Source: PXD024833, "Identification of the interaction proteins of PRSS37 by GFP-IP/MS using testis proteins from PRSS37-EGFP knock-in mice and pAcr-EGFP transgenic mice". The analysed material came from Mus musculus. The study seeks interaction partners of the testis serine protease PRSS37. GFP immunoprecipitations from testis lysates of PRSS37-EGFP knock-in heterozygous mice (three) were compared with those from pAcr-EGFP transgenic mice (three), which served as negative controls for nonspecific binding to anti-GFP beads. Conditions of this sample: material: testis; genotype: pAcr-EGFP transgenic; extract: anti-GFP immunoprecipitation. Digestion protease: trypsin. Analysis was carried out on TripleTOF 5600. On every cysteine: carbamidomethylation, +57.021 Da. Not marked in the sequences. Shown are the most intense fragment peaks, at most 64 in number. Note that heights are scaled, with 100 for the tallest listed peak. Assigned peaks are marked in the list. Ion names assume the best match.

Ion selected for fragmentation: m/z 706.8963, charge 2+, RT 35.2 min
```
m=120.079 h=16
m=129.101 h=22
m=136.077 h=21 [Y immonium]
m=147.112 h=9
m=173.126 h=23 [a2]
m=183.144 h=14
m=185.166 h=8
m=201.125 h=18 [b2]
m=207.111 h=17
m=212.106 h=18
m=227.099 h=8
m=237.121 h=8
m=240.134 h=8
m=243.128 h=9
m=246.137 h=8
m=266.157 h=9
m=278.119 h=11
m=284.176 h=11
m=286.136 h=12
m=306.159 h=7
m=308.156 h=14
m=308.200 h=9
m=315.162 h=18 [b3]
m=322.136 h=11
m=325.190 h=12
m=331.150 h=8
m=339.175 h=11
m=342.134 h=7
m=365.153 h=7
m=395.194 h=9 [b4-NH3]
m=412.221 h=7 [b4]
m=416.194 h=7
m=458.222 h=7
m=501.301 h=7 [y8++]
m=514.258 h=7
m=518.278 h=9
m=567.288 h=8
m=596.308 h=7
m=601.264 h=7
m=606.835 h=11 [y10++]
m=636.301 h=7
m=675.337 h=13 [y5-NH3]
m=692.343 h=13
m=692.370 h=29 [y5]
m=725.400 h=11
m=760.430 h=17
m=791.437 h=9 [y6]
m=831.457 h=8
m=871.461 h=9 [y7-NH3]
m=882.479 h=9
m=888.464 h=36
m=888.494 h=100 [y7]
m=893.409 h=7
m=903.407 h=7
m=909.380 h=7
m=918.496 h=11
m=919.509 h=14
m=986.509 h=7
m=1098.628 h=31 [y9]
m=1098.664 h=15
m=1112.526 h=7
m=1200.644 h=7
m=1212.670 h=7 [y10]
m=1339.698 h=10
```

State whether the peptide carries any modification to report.
Negative.

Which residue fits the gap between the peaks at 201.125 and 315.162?
The gap equals 114.037 and corresponds to asparagine (N), which has a residue mass of 114.043.

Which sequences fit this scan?
TVNPLPVPEKYR (0.99)